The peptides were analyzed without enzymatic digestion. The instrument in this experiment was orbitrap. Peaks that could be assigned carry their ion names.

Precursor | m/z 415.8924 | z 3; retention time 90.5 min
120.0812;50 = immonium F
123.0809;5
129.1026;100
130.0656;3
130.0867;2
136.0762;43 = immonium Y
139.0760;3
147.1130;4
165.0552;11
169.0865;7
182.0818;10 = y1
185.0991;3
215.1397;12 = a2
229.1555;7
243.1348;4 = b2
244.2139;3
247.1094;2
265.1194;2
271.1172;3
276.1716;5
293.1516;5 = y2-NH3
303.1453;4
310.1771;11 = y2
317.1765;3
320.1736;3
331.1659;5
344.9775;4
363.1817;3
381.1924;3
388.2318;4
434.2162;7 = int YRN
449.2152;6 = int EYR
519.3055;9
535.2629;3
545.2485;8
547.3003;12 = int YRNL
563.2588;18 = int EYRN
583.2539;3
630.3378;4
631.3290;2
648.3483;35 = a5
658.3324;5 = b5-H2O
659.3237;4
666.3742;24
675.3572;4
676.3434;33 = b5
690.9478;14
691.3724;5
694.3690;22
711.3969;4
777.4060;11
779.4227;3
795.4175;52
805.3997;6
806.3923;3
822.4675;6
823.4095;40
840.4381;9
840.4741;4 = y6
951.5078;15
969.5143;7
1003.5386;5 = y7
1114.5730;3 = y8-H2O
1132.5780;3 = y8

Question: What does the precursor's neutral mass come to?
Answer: The value is 1244.655 Da, the product of (m/z − 1.00728) and 3.

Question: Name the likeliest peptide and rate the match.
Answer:
  IEYRNLFKY [90%]
  IEYRNFLKY [5%]
These differ by one swap of neighbours.